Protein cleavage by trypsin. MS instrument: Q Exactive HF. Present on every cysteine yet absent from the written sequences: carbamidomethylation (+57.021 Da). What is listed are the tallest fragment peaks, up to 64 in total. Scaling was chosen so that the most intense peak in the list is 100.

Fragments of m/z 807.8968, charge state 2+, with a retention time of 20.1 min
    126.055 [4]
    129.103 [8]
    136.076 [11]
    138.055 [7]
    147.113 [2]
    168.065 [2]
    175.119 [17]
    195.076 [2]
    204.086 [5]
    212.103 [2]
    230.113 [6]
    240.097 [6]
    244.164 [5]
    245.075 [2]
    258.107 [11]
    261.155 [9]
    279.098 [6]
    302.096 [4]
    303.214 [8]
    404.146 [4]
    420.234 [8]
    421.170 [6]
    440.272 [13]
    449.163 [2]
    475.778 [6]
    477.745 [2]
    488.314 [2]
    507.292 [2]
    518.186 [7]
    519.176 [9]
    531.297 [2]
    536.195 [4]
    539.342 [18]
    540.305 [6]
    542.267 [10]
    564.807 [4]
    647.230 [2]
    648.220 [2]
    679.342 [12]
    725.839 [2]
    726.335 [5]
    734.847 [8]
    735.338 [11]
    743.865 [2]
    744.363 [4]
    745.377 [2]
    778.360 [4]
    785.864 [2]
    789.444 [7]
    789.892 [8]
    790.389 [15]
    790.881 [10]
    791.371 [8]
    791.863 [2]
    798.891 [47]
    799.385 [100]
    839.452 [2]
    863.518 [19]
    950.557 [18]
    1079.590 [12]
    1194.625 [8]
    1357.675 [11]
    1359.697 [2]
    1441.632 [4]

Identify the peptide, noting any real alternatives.
QEYDESGPGIVHRK [99%]

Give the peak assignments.
147.11 → y1
303.21 → y2
440.27 → y3
539.34 → y4
863.52 → y8
950.56 → y9
475.78 → y9²⁺
1079.59 → y10
540.31 → y10²⁺
1194.63 → y11
1357.68 → y12
679.34 → y12²⁺
743.87 → y13²⁺
258.11 → b2
421.17 → b3
536.20 → b4
734.85 → b13²⁺
129.10 → y1-H2O
531.30 → y10-H2O²⁺
240.10 → b2-H2O
404.15 → b3-NH3
518.19 → b4-H2O
519.18 → b4-NH3
647.23 → b5-H2O
648.22 → b5-NH3
725.84 → b13-H2O²⁺
726.34 → b13-NH3²⁺
230.11 → a2
798.89 → p-H2O²⁺
799.39 → p-NH3²⁺
212.10 → internal GPG
245.08 → internal DE
279.10 → internal YD
136.08 → imm(Y)

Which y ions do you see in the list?
y1, y2, y3, y4, y8, y9, y10, y11, y12 and y13.

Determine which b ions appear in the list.
b2, b3, b4 and b13.